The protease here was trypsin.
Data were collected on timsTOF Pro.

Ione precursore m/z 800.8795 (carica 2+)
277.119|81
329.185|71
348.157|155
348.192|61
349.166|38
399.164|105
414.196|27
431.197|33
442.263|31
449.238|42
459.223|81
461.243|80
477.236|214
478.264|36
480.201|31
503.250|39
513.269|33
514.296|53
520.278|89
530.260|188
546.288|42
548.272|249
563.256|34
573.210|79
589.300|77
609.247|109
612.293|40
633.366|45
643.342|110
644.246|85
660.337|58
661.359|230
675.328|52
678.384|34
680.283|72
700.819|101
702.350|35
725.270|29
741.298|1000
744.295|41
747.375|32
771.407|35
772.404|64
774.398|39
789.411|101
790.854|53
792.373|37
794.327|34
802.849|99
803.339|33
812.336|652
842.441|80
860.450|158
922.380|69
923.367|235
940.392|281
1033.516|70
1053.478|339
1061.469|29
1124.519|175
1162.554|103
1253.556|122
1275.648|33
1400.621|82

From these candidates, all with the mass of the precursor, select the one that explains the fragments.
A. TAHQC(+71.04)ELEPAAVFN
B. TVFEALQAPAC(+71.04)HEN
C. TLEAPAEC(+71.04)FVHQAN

B (TVFEALQAPAC(+71.04)HEN).

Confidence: confident
Fragment ions: 399.16 y3, 573.21 y4, 644.25 y5, 741.30 y6, 812.34 y7, 940.39 y8, 1053.48 y9, 1124.52 y10, 1253.56 y11, 1400.62 y12, 700.82 y12(2+), 348.19 b3, 477.24 b4, 548.27 b5, 661.36 b6, 789.41 b7, 860.45 b8, 794.33 y7-18, 922.38 y8-18, 923.37 y8-17, 459.22 b4-18, 530.26 b5-18, 643.34 b6-18, 771.41 b7-18, 842.44 b8-18, 449.24 a4, 520.28 a5, 792.37 precursor-17(2+), 277.12 FE internal, 348.16 FEA internal, 461.24 FEAL internal, 480.20 PAC(+71.04)H internal, 609.25 PAC(+71.04)HE internal